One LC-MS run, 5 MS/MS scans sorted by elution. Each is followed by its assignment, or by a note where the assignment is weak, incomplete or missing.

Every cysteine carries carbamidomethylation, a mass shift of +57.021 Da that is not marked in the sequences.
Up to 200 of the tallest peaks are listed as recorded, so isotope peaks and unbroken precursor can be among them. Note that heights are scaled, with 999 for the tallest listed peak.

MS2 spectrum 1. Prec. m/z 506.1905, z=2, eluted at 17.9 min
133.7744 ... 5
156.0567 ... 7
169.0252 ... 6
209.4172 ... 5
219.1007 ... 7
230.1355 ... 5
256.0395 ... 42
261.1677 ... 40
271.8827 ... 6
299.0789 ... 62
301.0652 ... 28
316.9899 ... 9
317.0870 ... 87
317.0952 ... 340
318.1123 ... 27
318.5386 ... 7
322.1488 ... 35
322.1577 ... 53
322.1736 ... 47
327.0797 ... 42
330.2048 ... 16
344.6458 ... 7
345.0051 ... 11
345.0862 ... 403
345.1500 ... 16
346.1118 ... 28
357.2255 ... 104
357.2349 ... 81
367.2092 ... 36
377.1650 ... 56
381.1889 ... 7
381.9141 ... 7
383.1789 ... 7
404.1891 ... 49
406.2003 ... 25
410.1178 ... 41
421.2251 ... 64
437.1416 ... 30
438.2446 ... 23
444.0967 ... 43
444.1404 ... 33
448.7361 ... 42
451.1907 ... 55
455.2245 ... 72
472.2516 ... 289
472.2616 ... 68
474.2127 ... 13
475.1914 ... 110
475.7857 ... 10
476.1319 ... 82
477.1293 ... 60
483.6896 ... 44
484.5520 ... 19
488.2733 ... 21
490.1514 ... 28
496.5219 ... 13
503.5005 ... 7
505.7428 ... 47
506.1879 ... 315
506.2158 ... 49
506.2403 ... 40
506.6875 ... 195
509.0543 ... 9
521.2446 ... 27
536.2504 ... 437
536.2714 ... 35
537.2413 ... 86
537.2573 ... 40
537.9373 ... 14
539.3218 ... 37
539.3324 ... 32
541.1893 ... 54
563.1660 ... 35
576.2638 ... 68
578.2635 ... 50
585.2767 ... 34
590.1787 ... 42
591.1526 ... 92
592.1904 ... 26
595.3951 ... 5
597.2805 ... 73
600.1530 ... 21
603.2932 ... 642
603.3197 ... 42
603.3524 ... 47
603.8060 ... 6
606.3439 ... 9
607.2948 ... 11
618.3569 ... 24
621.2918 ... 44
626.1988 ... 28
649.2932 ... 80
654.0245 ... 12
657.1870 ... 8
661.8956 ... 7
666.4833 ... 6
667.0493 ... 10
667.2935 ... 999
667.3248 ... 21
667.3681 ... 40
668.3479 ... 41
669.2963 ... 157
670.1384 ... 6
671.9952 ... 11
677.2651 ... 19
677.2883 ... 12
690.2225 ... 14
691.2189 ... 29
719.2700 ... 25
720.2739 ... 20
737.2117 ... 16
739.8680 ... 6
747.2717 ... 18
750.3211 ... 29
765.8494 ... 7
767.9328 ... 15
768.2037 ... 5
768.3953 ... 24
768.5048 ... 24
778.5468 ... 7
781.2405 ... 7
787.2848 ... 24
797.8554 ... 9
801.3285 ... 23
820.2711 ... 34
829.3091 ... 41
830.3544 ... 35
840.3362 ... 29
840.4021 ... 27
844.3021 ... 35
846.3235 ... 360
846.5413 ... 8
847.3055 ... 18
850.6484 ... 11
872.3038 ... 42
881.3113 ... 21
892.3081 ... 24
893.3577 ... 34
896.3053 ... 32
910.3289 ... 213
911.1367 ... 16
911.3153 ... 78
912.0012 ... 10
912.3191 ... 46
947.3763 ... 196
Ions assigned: 317.09 -> a_2, 322.16 -> y_2, 327.08 -> b_2-H2O, 345.09 -> b_2, 357.23 -> y_3-CH4SO, 404.19 -> y_3-NH3, 421.23 -> y_3, 472.25 -> y_4-CH4SO, 476.13 -> b_3, 506.19 -> p++, 506.69 -> p++ 13C, 536.25 -> y_4, 537.26 -> y_4 13C, 591.15 -> b_4, 603.29 -> y_5-CH4SO, 649.29 -> y_5-H2O, 667.29 -> y_5, 690.22 -> b_5, 846.32 -> y_6-CH4SO, 892.31 -> y_6-H2O, 910.33 -> y_6
Candidate: TY[Phospho]MDVM[Oxidation]R (0.99)

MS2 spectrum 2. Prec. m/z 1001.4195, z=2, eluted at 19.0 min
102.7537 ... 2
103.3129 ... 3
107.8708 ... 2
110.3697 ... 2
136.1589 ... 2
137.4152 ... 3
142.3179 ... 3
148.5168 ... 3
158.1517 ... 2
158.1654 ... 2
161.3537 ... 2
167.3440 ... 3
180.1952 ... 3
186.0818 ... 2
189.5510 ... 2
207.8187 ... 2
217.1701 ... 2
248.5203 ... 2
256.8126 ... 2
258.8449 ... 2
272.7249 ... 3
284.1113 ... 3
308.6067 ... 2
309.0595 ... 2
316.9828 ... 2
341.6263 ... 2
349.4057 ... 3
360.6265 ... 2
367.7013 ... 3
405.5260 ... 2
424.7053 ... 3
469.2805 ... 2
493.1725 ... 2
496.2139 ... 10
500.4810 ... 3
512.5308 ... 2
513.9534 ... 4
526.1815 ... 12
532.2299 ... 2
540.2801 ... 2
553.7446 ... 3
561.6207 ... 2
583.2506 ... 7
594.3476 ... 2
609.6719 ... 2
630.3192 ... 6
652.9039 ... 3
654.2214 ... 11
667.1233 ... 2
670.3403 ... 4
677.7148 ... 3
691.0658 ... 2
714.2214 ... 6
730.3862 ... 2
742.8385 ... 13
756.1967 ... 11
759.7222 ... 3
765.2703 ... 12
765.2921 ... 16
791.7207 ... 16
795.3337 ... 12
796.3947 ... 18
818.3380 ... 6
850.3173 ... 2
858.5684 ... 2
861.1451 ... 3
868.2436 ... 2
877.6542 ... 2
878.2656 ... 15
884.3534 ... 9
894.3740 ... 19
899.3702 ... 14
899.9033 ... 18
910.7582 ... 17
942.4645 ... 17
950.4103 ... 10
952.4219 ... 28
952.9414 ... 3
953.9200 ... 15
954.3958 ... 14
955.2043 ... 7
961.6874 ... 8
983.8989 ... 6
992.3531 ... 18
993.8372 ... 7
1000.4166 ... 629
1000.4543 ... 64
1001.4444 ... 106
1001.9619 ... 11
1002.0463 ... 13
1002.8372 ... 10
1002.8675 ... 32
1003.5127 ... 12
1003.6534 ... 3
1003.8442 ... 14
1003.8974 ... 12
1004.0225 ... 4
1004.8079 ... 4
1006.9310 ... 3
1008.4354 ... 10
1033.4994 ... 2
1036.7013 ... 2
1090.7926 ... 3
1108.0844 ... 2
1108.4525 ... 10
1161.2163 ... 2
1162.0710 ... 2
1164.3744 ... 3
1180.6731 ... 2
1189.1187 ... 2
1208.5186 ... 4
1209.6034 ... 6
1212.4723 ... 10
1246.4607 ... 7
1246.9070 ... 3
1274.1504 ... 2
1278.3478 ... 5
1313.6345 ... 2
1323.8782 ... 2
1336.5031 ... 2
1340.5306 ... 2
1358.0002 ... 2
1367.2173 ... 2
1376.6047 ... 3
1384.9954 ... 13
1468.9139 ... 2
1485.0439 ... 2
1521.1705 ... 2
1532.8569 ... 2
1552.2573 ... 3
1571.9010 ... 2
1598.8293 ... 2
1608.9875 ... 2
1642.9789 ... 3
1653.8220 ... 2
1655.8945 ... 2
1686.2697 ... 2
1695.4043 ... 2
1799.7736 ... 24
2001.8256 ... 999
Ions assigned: 496.21 -> b_5, 583.25 -> b_6, 630.32 -> y_6, 795.33 -> b_8, 796.39 -> y_8-H3PO4, 894.37 -> y_8, 952.42 -> p-H3PO4++, 1108.45 -> b_11, 2001.83 -> p
Candidate: SHSPSSPDPDTPS[Phospho]PVGDSR (0.45); else SHSPSSPDPDTPSPVGDS[Phospho]R (0.15)
Same sequence; the site is what is uncertain.

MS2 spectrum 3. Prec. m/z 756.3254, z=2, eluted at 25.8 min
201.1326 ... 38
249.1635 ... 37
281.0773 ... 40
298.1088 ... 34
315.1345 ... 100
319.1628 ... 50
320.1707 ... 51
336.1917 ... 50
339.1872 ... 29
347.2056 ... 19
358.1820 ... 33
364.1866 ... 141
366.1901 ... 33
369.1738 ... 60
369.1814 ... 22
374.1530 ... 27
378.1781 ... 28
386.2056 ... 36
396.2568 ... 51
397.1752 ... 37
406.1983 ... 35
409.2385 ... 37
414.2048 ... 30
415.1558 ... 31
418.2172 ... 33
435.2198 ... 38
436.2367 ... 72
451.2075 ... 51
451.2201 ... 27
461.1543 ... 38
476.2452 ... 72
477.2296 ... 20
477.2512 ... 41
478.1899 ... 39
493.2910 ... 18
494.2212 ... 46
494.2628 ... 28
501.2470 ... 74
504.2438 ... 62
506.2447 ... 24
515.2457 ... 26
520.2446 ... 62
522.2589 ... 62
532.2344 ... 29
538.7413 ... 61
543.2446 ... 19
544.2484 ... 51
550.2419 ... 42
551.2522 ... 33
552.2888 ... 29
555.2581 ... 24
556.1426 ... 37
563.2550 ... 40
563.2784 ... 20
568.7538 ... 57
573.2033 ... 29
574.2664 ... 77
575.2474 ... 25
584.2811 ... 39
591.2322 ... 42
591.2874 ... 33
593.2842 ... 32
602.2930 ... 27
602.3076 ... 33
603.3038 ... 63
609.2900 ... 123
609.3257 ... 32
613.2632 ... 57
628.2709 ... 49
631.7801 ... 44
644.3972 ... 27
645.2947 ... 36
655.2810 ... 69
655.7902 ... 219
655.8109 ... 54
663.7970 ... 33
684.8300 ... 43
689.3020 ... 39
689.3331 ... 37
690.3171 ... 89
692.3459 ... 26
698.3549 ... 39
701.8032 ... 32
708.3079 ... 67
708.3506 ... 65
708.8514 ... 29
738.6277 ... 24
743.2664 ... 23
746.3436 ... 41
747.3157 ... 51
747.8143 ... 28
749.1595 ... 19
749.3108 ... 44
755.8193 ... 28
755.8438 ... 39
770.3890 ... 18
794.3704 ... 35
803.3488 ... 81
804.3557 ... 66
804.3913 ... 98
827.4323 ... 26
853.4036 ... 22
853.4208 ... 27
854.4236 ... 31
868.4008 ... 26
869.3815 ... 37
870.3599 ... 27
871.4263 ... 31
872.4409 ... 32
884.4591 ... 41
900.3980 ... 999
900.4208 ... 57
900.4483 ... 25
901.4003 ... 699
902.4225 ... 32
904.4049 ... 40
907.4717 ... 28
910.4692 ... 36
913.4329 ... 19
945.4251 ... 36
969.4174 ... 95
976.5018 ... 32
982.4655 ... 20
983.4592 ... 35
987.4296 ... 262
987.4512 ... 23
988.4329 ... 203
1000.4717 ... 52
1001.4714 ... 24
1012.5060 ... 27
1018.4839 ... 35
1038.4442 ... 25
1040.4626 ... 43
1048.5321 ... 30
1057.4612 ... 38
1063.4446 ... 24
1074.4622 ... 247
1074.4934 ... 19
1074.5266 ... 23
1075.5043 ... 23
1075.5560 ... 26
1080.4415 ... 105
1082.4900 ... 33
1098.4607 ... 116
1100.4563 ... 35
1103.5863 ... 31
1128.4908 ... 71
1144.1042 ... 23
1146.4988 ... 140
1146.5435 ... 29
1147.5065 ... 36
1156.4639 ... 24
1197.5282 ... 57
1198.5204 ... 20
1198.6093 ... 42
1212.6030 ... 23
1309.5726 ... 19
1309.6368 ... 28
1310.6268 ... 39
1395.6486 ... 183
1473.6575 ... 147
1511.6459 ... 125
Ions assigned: 298.11 -> b_3-NH3, 315.13 -> b_3, 386.21 -> a_4, 397.18 -> b_4-NH3, 414.20 -> b_4, 501.25 -> y_3, 543.24 -> b_5, 584.28 -> y_4-H2O, 602.29 -> y_4, 655.28 -> y_10-NH3++, 663.80 -> y_10++, 747.32 -> p-H2O++, 747.81 -> p-H2O++ 13C, 770.39 -> y_6-H3PO4, 871.43 -> y_7-H3PO4, 913.43 -> b_9-H3PO4, 969.42 -> y_7, 1000.47 -> y_8-H3PO4, 1001.47 -> y_8-H3PO4 13C, 1080.44 -> y_8-H2O, 1098.46 -> y_8, 1156.46 -> b_10-H2O, 1197.53 -> y_9, 1309.57 -> y_10-NH3
Candidate: GQEVETS[Phospho]VTYYR (0.45); else GQEVET[Phospho]SVTYYR (0.30); else GQEVETSVT[Phospho]YYR (0.10)
Same sequence; the site is what is uncertain.

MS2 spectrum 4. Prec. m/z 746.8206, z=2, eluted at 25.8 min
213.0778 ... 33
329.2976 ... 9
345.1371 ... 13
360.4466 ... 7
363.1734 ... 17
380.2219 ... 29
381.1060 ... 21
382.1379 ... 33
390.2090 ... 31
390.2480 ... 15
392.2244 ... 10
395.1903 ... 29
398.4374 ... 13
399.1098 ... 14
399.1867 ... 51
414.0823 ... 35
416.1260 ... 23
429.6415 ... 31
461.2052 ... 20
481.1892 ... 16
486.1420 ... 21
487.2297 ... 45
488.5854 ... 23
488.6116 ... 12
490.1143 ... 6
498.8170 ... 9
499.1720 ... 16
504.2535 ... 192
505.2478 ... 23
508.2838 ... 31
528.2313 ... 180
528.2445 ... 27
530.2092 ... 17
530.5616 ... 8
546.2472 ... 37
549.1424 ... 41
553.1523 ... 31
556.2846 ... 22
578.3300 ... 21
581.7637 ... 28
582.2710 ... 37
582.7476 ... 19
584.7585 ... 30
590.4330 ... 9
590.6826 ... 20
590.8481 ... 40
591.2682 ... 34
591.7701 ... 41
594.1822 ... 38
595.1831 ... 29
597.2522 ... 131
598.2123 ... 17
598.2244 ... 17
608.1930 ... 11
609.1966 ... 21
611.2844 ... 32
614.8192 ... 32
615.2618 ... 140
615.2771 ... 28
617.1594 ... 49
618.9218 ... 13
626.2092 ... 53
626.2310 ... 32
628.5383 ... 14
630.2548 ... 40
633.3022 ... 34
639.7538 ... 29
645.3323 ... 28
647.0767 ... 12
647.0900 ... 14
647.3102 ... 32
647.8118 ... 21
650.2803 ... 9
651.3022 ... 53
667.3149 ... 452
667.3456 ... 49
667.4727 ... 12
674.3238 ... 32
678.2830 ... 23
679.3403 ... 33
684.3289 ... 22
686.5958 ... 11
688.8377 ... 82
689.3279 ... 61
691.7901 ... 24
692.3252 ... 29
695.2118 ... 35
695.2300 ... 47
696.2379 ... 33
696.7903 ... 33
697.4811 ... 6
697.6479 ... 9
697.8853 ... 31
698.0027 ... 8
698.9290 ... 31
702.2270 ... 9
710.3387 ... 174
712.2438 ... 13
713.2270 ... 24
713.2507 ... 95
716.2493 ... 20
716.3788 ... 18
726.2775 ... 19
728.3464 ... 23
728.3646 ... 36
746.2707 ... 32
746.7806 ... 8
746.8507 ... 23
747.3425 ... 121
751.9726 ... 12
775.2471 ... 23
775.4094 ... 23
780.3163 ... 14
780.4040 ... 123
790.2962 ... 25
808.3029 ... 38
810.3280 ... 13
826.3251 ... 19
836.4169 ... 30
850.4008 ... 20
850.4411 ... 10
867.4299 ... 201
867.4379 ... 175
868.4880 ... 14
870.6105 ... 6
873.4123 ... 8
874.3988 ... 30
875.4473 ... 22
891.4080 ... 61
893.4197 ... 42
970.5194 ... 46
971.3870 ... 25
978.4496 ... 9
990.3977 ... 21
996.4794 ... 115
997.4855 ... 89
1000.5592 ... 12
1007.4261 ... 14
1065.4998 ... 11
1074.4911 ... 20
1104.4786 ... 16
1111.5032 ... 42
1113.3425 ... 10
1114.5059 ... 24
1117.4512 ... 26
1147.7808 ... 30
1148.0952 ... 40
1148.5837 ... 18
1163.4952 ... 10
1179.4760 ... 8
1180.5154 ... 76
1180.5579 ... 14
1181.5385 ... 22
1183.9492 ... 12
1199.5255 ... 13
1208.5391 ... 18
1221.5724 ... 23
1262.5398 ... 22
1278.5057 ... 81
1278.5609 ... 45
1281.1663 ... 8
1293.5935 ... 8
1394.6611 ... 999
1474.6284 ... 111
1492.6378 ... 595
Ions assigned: 382.14 -> b_3, 390.21 -> y_3, 399.19 -> b_4-H3PO4, 487.23 -> y_4-NH3, 504.25 -> y_4, 528.23 -> b_5-H3PO4, 598.21 -> a_5, 608.19 -> b_5-H2O, 615.26 -> b_6-H3PO4, 626.21 -> b_5, 639.75 -> y_10++, 647.31 -> y_11-H3PO4++, 647.81 -> y_11-H3PO4++ 13C, 650.28 -> y_5-NH3, 667.31 -> y_5, 695.23 -> b_6-H2O, 696.24 -> b_6-H2O 13C, 713.25 -> b_6, 728.35 -> b_7-H3PO4, 780.40 -> y_6, 808.30 -> b_7-H2O, 826.33 -> b_7, 850.40 -> y_7-NH3, 867.43 -> y_7, 891.41 -> b_8-H3PO4, 971.39 -> b_8-H2O, 978.45 -> y_8-H2O, 996.48 -> y_8, 997.49 -> y_8 13C, 1111.50 -> y_9, 1180.52 -> y_10-H3PO4, 1278.51 -> y_10, 1293.59 -> y_11-H3PO4, 1492.64 -> p
Candidate: TLS[Phospho]DESIYNSQR (0.99)

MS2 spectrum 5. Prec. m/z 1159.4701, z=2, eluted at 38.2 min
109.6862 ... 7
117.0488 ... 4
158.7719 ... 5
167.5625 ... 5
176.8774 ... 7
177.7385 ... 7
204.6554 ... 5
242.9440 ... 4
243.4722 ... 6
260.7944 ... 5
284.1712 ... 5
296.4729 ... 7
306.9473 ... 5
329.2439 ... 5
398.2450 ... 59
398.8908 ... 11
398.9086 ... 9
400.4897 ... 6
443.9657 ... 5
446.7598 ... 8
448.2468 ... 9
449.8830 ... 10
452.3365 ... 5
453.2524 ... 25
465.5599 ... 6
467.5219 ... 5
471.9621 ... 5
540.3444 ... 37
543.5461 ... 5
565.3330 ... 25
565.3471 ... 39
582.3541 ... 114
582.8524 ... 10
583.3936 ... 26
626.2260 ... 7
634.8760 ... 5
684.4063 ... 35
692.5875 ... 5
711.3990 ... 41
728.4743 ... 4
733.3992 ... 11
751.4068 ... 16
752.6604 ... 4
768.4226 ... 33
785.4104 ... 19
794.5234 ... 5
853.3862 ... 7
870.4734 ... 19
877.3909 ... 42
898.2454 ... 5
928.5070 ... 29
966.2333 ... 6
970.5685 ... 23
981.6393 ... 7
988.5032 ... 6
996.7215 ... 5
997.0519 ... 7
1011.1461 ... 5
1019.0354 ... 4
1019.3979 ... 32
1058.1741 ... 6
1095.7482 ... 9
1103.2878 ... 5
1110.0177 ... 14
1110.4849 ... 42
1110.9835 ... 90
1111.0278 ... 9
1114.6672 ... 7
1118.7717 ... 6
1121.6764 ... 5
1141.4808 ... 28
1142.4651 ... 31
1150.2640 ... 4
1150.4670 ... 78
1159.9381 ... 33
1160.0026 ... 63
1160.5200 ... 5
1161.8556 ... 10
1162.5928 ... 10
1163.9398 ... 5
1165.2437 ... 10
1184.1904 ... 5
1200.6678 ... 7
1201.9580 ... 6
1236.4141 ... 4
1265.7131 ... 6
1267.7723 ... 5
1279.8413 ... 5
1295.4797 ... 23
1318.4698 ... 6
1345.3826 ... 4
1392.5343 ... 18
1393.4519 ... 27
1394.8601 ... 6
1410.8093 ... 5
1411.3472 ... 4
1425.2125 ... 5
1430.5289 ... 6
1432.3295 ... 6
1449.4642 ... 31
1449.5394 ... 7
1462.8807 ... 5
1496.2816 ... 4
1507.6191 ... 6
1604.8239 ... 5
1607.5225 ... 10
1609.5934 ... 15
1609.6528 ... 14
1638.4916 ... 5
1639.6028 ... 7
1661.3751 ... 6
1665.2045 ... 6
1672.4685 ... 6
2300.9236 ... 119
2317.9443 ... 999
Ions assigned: 565.33 -> b_6-NH3, 582.35 -> b_6, 711.40 -> b_7, 768.42 -> b_8, 1110.48 -> p-H3PO4++, 1110.98 -> p-H3PO4++ 13C, 1150.47 -> p-H2O++, 1449.46 -> y_13, 1607.52 -> y_15
Candidate: NGILAIEGTGSDVDDDMS[Phospho]GDEK (0.35); else NGILAIEGTGS[Phospho]DVDDDMSGDEK (0.20)
Same sequence; the site is what is uncertain.

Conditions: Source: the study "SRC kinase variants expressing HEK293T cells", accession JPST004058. Sample organism: Homo sapiens. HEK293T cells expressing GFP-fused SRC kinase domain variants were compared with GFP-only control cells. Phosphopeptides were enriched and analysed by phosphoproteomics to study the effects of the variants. The sample: strain: HEK293T; material: cell lysate; extract: TiO2 phosphopeptide enrichment. Digestion protease: trypsin.